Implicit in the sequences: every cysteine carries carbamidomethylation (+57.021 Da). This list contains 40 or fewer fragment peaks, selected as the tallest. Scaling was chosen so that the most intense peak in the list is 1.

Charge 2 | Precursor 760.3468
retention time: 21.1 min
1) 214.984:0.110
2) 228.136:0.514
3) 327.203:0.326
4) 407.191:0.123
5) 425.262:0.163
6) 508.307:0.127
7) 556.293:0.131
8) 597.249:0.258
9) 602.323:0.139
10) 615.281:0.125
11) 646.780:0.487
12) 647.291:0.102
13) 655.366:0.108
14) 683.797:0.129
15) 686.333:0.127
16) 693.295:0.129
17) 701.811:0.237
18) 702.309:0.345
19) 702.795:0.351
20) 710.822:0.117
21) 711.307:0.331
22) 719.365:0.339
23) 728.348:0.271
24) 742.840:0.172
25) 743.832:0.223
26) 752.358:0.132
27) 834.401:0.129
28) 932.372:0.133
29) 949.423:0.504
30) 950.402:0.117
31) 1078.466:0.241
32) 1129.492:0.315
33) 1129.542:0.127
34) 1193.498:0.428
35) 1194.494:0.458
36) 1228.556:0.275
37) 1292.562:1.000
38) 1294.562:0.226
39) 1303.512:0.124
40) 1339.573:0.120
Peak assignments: 425.26 is y3; 719.37 is y5; 834.40 is y6; 949.42 is y7; 1078.47 is y8; 1193.50 is y9; 597.25 is y9^2; 1292.56 is y10; 646.78 is y10^2; 710.82 is y11^2; 228.14 is b2; 327.20 is b3; 655.37 is y5-CH4SO; 1129.49 is y9-CH4SO; 1228.56 is y10-CH4SO; 701.81 is y11-H2O^2; 702.31 is y11-NH3^2; 728.35 is p-CH4SO^2; 1194.49 is y9+i
Best match: VQVDEDDFM[+15.9949]HIR 99%
Modified residues: oxidation on M9; Theoretical neutral mass: 1518.6773 Da; Error: +1.2 ppm; Share of listed intensity explained: 66%; Bonds covered: 8 of 11; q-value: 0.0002; Species: Ovis aries

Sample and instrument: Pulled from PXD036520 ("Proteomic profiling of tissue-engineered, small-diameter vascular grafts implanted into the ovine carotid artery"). The biological source of the sample is Ovis aries. The proteins had been digested by trypsin. The peptides were measured on timsTOF Pro.